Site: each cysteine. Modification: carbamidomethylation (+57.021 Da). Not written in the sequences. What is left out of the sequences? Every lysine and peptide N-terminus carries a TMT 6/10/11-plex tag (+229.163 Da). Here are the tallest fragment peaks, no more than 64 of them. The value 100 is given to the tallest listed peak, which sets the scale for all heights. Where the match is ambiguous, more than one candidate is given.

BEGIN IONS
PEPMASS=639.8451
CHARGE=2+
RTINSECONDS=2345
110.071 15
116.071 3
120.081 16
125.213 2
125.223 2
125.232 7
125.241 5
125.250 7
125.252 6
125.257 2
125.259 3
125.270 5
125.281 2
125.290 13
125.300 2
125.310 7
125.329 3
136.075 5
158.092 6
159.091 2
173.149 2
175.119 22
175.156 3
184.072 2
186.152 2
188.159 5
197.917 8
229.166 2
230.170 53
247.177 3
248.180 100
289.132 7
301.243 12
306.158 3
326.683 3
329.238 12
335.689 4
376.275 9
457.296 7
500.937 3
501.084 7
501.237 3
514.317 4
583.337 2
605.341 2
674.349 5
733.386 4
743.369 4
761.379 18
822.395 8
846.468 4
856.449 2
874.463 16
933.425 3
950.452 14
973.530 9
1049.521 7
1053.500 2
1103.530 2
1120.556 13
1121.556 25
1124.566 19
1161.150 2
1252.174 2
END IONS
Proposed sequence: VQGCSIVMR, very high, 99%
Molecular formula: C50[13C]4H96N15[15N]O15S2
Precursor error: -2.4 ppm
Share of listed intensity explained: 39%
Bonds covered: 8 of 8
Precursor neutral mass: 1277.676 Da
Peak labels: y1 +R at 175.119, y2 +M at 306.158, y5 +SIV at 605.341, y7 +GC at 822.395, y8 +Q at 950.452, b1 +V at 329.238, b2 +Q at 457.296, b3 +G at 514.317, b4 +C at 674.349, b5 +S at 761.379, b6 +I at 874.463, b7 +V at 973.530, y1-NH3 at 158.092, y2-NH3 at 289.132, y8-NH3 at 933.425, b5-H2O at 743.369, b6-H2O at 856.449, a1 at 301.243, a5 at 733.386, a6 at 846.468, whole tag at 230.170

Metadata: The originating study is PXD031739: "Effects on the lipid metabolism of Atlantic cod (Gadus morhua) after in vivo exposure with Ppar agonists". Sampled organism(s): Gadus morhua. Conditions of this sample: material: liver. Protease for the digest: trypsin. Fragmentation by HCD; spectra measured on Q Exactive.